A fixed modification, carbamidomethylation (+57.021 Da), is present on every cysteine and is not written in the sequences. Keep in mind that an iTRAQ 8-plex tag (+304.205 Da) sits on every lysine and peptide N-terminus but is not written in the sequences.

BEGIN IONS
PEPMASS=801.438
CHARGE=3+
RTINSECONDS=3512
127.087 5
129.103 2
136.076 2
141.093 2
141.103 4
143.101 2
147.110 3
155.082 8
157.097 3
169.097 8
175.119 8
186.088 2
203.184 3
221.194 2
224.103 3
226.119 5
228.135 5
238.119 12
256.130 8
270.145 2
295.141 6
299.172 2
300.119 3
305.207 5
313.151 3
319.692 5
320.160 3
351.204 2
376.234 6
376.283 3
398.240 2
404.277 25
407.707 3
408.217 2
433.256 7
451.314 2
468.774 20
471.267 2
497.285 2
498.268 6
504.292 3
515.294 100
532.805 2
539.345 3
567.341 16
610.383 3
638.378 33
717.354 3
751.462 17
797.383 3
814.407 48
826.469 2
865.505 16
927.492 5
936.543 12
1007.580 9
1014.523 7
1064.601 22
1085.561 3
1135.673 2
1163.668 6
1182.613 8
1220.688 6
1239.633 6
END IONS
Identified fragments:
mz,ion
175.119,y1 +R
515.294,y5
717.354,y7 +SD
814.407,y8 +P
407.707,y8++
927.492,y9 +L
1014.523,y10 +S
1085.561,y11 +A
1182.613,y12 +P
1239.633,y13 +G
404.277,b1 +V
567.341,b2 +Y
638.378,b3 +A
751.462,b4 +I
865.505,b5 +N
936.543,b6 +A
1007.580,b7 +A
1064.601,b8 +G
1163.668,b9 +V
1220.688,b10 +G
497.285,y5-H2O
498.268,y5-NH3
797.383,y8-NH3
376.283,a1
539.345,a2
610.383,a3
1135.673,a9
127.087,internal-GP-CO
129.103,internal-GV-CO
141.103,internal-PA-CO
155.082,internal-GP
157.097,internal-GV
169.097,internal-PA
186.088,internal-NA
226.119,internal-GPA
228.135,internal-IN
238.119,internal-PAS-H2O
256.130,internal-PAS
270.145,internal-PAT
299.172,internal-AIN
300.119,internal-PSD
313.151,internal-GPAS
136.076,imm(Y)
Possible peptides:
1. VYAINAAGVGPASLPSDPATAR | confident, 99%
Mods: only the fixed ones
Monoisotopic mass: 2401.2908 Da
Intensity explained: 84%
Bond coverage: 17 of 21
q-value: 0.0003
Measured neutral mass: 2401.292 Da

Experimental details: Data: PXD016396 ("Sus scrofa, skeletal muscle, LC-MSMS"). Biological source: Sus scrofa domesticus. Experimental condition: run type: fraction series; strain: Duroc x Landrace x Large White crossbred; material: longissimus dorsi skeletal muscle; multiplexed diets: control (1.31% lysine), lysine deficiency (0.83% lysine), lysine rescue, pooled reference; fraction: 8. Protease: trypsin. Instrument: Orbitrap Fusion (fragmentation by HCD).